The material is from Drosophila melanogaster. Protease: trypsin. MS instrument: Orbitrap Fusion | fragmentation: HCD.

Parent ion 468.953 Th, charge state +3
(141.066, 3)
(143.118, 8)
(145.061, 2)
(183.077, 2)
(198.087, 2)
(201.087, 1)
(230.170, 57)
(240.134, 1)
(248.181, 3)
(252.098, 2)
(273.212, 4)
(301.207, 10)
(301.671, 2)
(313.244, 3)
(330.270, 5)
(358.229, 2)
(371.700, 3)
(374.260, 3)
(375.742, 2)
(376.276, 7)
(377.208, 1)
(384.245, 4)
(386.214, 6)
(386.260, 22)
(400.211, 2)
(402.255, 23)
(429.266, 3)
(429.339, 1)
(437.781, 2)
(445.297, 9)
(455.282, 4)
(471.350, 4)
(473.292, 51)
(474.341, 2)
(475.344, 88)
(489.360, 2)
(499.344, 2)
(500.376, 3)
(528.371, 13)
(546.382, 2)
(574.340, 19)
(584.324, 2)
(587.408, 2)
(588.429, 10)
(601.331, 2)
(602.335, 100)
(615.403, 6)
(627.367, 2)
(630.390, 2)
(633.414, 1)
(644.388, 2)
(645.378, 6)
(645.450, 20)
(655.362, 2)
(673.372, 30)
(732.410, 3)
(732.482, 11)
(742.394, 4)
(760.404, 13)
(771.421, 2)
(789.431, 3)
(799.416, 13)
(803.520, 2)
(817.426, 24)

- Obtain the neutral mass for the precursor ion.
  A neutral mass of 1403.837 Da follows from (m/z − 1.00728) × 3.

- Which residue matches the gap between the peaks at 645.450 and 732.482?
  Subtraction gives 87.032, which matches the residue mass of serine (S) (87.032).

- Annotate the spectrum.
  145.061 internal-SG
183.077 internal-AE-H2O
201.087 internal-AE
230.170 cleaved tag
273.212 a1
301.207 b1
358.229 y5-NH3^2+
374.260 a2
384.245 b2-H2O
402.255 b2
445.297 a3
455.282 b3-H2O
471.350 internal-IK(tmt)
473.292 b3
475.344 y2
528.371 internal-GIK(tmt)
574.340 a4
584.324 b4-H2O
588.429 y3
602.335 b4
615.403 internal-SGIK(tmt)
644.388 b9^2+
645.378 a5
645.450 y4
655.362 b5-H2O
673.372 b5
732.410 a6
732.482 y5
742.394 b6-H2O
760.404 b6
789.431 a7
799.416 b7-H2O
803.520 y6
817.426 b7

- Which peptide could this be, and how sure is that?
  (tmt)-ATAEASGIK(tmt)V
Certainty: 0.99